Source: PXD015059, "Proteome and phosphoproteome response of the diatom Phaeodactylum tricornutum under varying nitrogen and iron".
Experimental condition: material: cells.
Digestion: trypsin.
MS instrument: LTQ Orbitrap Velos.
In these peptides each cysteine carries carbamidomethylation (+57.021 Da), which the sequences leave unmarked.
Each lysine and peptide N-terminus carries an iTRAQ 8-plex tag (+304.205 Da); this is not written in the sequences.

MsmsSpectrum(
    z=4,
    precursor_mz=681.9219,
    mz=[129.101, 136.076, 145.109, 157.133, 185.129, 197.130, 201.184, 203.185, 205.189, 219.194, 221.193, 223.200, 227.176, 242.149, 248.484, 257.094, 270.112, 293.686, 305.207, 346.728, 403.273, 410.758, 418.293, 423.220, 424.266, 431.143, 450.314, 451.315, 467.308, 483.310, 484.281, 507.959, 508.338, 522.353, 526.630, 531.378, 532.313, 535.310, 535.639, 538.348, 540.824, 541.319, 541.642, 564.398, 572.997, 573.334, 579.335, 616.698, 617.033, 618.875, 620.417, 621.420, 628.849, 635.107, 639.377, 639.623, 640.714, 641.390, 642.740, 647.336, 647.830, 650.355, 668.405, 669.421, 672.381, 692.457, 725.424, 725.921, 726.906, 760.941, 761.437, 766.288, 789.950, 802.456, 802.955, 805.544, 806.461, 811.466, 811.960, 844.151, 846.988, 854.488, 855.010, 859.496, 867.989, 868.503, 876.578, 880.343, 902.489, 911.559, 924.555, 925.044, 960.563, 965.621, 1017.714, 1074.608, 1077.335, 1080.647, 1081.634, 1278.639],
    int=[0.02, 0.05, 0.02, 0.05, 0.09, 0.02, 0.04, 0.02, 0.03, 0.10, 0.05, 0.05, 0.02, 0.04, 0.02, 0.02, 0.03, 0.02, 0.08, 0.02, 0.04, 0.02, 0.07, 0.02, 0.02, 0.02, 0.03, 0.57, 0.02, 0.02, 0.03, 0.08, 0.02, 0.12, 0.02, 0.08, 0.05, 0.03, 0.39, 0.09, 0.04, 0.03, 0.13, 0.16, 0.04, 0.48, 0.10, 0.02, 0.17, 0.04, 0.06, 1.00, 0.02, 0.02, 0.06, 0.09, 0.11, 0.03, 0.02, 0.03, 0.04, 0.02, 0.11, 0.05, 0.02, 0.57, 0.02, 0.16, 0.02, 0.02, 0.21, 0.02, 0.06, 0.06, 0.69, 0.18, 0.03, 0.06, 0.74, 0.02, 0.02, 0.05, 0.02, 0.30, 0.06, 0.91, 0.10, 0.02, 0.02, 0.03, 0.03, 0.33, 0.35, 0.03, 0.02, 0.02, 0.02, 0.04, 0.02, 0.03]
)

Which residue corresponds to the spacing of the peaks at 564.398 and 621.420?
The distance between the peaks is 57.022, which fits the residue mass of glycine (G), 57.021.

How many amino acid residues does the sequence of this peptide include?
18 residues.

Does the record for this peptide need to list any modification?
None.

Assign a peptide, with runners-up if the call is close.
KLDDGVVDATLLAIAGLK (prob. 0.99)

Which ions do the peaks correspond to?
{"157.133": "int(LA-CO)", "185.129": "int(LA)", "227.176": "int(LL)", "242.149": "int(IAG)", "346.728": "y4^2", "403.273": "y5^2", "451.315": "y1", "483.310": "b3^2", "532.313": "b4-NH3^2", "540.824": "b4^2", "564.398": "y2", "618.875": "b6^2", "621.420": "y3", "668.405": "b7^2", "692.457": "y4", "725.921": "b8^2", "761.437": "b9^2", "802.955": "b10-H2O^2", "805.544": "y5", "811.960": "b10^2", "859.496": "b11-H2O^2", "868.503": "b11^2", "876.578": "y6", "925.044": "b12^2", "960.563": "b13^2", "965.621": "b3", "1080.647": "b4"}

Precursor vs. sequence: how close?
Using the theoretical m/z of 681.9214, one obtains an error of +0.7 ppm.

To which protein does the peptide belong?
Porphobilinogen deaminase, chloroplastic (PTTT1_LOCUS54484, A0A8J9TGU4), residues 167 to 184.